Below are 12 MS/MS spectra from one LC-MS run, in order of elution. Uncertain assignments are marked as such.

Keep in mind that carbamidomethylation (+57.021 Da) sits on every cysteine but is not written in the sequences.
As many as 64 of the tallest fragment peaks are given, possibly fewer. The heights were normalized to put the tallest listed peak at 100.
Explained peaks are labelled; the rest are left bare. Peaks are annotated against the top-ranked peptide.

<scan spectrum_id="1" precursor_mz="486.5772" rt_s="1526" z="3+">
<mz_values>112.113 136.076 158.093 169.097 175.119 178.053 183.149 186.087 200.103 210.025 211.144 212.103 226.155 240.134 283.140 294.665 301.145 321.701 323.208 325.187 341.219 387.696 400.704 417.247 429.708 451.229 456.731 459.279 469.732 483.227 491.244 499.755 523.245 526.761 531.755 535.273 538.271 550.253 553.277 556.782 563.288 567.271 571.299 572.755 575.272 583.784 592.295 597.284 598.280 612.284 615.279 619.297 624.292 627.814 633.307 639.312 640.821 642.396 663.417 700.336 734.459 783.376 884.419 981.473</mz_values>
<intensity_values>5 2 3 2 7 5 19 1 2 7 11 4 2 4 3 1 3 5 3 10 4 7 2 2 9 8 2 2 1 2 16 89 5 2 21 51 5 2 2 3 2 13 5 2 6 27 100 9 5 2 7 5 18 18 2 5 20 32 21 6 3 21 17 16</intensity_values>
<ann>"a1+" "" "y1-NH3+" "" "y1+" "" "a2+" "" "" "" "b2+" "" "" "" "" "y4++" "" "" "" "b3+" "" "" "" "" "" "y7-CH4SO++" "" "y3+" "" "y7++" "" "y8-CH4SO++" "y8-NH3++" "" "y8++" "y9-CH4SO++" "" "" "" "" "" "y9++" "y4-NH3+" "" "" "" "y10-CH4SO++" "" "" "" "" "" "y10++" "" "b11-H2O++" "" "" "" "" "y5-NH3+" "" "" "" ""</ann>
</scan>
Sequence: [+26.0157]-LANAPTM[+15.9949]EEQRR [85%]
Bond coverage: 7 of 11; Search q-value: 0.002

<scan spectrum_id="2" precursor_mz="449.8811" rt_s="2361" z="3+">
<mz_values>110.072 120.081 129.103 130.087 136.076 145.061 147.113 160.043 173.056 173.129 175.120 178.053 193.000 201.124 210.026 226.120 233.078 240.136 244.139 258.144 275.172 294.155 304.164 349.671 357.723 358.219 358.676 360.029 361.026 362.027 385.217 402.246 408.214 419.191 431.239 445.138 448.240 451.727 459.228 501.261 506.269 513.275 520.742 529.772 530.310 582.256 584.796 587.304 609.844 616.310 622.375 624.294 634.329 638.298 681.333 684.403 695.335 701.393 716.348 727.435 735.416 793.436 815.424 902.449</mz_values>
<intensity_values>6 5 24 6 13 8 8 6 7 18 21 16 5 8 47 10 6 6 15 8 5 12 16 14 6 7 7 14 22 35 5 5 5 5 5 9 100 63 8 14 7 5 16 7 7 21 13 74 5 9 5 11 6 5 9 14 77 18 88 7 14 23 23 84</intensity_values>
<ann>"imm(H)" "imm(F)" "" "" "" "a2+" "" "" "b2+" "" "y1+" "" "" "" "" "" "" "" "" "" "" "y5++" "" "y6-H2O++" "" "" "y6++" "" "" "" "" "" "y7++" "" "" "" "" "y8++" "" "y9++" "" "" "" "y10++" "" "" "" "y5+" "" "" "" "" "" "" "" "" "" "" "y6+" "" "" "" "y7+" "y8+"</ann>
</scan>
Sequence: DGN[+0.9840]GVSVEHGAFR at M+2 [65%]; alternatively DGNGVSVEHGAFR at M+3 [20%]
A deamidated peptide is hard to tell from a heavier isotope of the unmodified one.

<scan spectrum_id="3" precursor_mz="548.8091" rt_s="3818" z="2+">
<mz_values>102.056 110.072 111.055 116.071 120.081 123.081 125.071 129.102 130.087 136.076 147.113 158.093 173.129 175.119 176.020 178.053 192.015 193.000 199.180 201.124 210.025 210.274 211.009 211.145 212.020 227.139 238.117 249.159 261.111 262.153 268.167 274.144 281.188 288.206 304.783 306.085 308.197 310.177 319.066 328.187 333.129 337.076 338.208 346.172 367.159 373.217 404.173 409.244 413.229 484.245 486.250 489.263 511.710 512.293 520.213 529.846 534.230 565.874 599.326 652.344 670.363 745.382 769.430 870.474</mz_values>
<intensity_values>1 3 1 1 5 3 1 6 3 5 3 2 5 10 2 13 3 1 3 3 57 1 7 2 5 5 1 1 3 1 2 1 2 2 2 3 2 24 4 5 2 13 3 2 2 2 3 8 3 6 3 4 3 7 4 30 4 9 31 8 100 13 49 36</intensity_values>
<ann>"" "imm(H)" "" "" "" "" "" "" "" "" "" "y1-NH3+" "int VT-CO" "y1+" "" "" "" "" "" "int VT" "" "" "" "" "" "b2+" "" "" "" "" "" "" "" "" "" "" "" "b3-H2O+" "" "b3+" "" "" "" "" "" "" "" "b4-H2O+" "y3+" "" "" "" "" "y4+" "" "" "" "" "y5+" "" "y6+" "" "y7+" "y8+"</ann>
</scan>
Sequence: [+27.9949]-VVTVASVTHR [85%]
Molecular formula: C47H81N15O15; Bond coverage: 7 of 9; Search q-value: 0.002

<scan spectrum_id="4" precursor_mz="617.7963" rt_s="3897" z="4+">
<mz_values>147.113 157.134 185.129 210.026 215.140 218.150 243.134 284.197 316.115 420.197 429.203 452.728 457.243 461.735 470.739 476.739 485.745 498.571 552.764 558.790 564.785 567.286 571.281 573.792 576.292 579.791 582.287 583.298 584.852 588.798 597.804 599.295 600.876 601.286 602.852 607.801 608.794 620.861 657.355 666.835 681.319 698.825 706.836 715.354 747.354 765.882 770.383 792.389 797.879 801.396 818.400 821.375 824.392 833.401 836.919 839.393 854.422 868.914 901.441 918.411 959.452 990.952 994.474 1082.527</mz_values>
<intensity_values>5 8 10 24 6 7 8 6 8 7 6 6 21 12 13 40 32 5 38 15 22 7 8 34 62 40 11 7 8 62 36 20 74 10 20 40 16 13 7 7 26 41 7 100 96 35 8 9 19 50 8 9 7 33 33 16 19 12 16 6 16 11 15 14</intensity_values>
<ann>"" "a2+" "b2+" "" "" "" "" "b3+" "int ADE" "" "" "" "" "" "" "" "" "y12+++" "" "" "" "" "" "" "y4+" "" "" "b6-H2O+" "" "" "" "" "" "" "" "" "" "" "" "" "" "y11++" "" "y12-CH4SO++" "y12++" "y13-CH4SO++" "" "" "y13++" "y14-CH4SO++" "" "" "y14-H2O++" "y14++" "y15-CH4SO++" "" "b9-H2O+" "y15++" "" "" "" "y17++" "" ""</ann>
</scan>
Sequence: ALVMADEAATPYAARPM[+15.9949]DHYTR at M+2 [90%]
Molecular formula: C106H164N30O34S2; Bond coverage: 9 of 21; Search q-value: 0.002

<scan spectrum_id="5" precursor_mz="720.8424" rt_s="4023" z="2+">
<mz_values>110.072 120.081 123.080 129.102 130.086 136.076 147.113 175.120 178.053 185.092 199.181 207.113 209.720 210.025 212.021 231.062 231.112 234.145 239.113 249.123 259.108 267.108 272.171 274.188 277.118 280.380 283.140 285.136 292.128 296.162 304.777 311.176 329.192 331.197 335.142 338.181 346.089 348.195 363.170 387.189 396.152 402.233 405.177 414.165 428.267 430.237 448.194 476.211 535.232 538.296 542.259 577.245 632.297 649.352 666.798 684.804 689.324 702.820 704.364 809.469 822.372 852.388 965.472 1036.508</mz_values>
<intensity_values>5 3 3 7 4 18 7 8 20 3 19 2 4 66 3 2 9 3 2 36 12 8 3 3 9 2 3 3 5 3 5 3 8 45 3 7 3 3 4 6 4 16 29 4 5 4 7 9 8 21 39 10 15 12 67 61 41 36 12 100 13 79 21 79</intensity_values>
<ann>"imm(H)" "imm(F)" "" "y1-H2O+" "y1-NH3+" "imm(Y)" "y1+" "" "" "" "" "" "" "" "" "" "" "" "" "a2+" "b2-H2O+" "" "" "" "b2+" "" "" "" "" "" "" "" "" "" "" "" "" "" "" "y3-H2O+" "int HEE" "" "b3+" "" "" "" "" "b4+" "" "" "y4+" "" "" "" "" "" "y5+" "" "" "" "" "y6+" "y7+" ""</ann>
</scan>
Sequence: [+42.0106]-AYQAIYFHEEK [80%]

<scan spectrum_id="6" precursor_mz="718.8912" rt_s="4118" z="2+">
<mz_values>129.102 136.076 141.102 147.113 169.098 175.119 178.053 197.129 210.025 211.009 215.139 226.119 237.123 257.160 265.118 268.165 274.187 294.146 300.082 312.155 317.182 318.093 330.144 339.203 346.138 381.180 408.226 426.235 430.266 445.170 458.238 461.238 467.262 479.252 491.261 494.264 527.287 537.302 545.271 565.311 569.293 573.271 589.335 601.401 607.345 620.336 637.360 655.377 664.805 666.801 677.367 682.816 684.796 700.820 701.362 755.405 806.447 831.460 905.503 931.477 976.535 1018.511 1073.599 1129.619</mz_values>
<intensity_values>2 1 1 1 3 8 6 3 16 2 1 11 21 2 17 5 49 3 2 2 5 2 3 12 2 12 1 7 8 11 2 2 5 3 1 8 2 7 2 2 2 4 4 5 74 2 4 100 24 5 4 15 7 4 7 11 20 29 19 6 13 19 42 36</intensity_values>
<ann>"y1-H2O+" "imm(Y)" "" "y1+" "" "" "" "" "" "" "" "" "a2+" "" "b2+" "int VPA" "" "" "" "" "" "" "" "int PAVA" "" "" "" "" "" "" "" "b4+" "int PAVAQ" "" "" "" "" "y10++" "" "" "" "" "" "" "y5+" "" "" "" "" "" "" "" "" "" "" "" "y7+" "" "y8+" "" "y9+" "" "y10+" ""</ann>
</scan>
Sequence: TYVPAVAQP[+15.9949]YIAK [70%]

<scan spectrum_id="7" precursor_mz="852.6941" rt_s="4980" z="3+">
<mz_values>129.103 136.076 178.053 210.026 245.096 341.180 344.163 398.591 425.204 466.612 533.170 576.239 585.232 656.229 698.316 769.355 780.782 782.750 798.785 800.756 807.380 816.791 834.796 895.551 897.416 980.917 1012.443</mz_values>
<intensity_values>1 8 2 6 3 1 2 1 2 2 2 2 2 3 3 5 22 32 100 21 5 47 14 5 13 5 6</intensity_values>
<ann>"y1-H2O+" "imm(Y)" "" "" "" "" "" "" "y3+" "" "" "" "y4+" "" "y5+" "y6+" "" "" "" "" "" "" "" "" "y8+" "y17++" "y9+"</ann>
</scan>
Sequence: DAYPM[+15.9949]VCAPDKDYDGAALCYDK at M+2 [90%]
Molecular formula: C109H160N26O39S3; Bond coverage: 7 of 21; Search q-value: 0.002

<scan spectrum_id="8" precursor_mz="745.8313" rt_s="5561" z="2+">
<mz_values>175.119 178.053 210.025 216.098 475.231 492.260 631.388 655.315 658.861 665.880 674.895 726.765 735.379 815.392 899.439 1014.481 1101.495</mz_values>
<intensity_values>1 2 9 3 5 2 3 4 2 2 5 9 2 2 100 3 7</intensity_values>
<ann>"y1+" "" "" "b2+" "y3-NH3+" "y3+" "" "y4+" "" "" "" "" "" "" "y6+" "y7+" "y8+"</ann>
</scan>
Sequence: TNSSSDPFYW[+31.9898]VR [90%]
Molecular formula: C66H91N17O23; Bond coverage: 7 of 11; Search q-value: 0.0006

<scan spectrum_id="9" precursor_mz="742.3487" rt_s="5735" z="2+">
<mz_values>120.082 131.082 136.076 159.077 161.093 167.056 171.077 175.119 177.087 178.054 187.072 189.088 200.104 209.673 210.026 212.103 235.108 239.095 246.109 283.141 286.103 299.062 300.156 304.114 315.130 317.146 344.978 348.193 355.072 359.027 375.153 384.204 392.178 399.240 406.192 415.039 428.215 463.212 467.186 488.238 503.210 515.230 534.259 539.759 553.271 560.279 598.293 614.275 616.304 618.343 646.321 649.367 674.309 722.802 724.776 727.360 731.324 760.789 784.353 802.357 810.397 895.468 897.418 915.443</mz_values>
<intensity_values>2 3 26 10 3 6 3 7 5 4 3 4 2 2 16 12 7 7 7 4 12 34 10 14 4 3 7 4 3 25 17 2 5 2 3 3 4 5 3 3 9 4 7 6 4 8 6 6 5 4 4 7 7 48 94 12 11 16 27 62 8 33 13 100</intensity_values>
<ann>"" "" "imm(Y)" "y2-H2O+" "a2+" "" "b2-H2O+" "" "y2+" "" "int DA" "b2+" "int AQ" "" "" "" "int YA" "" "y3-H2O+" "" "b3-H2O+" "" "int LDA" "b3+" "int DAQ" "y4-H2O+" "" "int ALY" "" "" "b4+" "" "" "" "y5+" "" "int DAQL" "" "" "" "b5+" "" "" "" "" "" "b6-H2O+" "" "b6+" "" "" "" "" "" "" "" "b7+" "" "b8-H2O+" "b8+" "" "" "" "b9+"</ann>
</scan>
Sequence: STDAQLDALYAASAS [99%]
Molecular formula: C62H98N16O26; Bond coverage: 10 of 14; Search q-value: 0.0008

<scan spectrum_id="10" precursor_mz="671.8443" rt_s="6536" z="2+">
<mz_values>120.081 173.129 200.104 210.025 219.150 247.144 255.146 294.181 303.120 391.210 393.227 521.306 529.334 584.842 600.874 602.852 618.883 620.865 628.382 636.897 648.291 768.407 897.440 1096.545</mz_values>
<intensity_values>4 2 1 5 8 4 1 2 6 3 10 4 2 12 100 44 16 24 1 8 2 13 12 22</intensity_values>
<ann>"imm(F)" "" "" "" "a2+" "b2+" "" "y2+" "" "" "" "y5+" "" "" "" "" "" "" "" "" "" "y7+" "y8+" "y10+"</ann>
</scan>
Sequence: FVAQEGW[+3.9949]GGLFK [40%]

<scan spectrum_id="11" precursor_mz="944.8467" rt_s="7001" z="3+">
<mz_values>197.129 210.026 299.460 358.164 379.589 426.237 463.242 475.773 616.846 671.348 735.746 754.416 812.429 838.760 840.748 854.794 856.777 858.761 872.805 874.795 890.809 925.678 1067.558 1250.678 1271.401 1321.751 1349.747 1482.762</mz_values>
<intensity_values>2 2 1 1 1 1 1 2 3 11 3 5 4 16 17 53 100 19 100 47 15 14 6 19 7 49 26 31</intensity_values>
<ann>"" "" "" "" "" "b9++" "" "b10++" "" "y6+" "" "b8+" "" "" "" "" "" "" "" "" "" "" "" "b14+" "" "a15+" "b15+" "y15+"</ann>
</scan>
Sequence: ARGAVVEAPVAATGVPVYGGPAAVPHGYVV at M+1 [60%]

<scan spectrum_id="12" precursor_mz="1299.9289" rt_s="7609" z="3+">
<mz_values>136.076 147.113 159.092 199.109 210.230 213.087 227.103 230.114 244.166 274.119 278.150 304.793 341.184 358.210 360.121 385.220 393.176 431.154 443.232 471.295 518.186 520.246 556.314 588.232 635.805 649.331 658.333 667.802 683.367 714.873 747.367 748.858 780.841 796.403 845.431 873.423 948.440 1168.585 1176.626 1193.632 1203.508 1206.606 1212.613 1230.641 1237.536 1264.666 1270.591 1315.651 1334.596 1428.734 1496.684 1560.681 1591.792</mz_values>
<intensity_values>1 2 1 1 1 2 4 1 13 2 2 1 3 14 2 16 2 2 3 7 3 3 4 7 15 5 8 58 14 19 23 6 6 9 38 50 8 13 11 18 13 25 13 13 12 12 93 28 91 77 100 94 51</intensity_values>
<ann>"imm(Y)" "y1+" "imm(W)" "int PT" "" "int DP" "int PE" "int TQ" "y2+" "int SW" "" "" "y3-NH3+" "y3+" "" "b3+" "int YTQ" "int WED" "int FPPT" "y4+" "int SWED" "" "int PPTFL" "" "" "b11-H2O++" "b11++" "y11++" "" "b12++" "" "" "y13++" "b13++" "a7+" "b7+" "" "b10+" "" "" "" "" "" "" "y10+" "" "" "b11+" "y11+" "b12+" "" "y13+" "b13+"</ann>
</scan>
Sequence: VERPPM[+15.9949]FPPTFLYTQSWEDPEPDMEVM[+31.9898]EINPK [25%]; alternatively VERPPM[+15.9949]FPPTFLYTQSWEDPEPDM[+31.9898]EVMEINPK [15%]
Same sequence; the site is what is uncertain.

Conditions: The origin of the sample is Chlamydomonas reinhardtii. Recorded for this sample: material: isolated lipid droplets; treatment: nitrogen starvation; genotype: abhd1-1 knockout. The proteins underwent trypsin digestion. The mass spectrometer was Q Exactive HF.